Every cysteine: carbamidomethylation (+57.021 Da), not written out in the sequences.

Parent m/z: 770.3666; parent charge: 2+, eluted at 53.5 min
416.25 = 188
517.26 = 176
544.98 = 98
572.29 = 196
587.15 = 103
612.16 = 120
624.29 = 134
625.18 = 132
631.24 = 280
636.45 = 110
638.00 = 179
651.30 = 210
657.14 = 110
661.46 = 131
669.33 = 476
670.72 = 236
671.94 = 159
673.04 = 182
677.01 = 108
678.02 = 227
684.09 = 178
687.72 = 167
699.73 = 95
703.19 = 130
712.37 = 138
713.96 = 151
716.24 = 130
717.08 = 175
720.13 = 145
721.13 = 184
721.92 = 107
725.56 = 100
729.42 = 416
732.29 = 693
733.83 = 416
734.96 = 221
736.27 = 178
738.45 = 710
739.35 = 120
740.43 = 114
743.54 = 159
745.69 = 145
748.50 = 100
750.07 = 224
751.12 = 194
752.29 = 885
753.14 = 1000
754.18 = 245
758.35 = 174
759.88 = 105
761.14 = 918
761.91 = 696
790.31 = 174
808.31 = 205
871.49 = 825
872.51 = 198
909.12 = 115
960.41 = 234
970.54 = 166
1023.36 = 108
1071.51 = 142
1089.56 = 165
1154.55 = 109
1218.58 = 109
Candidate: SDTFEDITNTQIR
Assignment confidence: near certain
Chemical formula: C64H102N18O26
Theoretical neutral mass: 1538.7213 Da
Mass error: -1.7 ppm
Cleavages seen: 7 of 12
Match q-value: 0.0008
Measured neutral mass: 1538.719 Da
Stretches of unproven order: S1-D2, T3-F4, D6-I7, Q11-R13
Peak annotations:
y3: 416.25
y4: 517.26
y5: 631.24
y6: 732.29
y8: 960.41
y9: 1089.56
y11++: 669.33
b7: 808.31
b9: 1023.36
y9-H2O: 1071.51
b7-H2O: 790.31
parent-H2O++: 761.14

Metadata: Protein digestion was performed with trypsin. How were the ions fragmented? By CID. The fragment scans are low resolution (about ±0.5 m/z).